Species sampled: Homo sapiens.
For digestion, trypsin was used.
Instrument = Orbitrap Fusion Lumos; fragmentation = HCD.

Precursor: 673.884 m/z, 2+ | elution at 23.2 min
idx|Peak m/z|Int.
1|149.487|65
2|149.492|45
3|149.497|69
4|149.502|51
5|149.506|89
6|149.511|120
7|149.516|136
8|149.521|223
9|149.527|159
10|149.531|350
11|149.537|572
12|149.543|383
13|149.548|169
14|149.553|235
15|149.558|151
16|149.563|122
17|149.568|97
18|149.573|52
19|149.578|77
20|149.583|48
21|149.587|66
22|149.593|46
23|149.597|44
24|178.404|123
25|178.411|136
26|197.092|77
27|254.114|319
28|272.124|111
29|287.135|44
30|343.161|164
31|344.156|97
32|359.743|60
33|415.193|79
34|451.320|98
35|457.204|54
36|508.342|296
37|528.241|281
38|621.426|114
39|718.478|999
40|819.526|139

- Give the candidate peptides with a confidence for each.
  [+42.0106]-ATGANATPLGK[+304.2071]
Chance of being right: 99%
Other possibilities: nothing close

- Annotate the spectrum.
  451.320 [y1] | 508.342 [y2] | 621.426 [y3] | 718.478 [y4] | 819.526 [y5] | 272.124 [b3] | 343.161 [b4] | 457.204 [b5] | 528.241 [b6] | 197.092 [b2-H2O] | 254.114 [b3-H2O] | 287.135 [int. NAT] | 344.156 [int. TGAN]

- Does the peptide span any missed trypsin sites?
  Zero.